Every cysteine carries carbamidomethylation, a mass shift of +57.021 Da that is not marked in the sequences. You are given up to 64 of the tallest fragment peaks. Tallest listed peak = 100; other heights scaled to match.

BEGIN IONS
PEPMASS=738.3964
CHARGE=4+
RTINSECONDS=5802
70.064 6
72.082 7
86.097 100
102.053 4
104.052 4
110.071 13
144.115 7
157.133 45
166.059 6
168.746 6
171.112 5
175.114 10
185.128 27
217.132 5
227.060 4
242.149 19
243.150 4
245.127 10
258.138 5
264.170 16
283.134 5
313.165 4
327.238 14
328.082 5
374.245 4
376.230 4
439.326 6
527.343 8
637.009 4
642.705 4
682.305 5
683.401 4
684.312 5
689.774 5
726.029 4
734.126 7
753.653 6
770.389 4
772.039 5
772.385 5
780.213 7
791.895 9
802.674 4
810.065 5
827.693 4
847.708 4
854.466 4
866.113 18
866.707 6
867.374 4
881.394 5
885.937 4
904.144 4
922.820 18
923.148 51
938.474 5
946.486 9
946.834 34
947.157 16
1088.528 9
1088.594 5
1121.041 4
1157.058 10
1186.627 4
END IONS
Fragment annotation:
ion	m/z
y_4	527.343
y_4++	264.170
y_19++	1088.528
y_19+++	726.029
y_20++ +H	1157.058
y_23+++ +GLI	866.113
y_25+++ +GI	922.820
y_26+++ +A	946.486
b_2 +IA	185.128
b_3 +G	242.149
a_2	157.133
precursor-NH3++++	734.126
internal-GI	171.112
P immonium	70.064
V immonium	72.082
L/I immonium	86.097
E immonium	102.053
H immonium	110.071
y_25+++ isotope	923.148
Sequence: IAGIGLIHPYFWGEDLVGLEAGDPVRR, fairly confident, 90%
Monoisotopic mass: 2949.5501 Da
Mass error: +2.2 ppm
Bonds covered: 7 of 26
Precursor neutral mass: 2949.556 Da
Order not fixed by the main ion series: G5-I7, P9-D23, P24-R27

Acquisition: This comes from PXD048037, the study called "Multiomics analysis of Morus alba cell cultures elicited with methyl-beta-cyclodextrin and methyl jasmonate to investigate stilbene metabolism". In terms of species, the sample is from Morus alba. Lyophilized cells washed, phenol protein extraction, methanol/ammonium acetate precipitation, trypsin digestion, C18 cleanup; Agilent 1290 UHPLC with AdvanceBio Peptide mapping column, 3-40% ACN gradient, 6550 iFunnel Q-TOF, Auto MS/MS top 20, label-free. The sample: material: suspension culture cells; extract: total protein, phenol extraction, tryptic digest; treatment: control (unelicited); time: 72 h. Protease: trypsin. Note that the data were acquired on 6550 iFunnel Q-TOF LC/MS with CID fragmentation.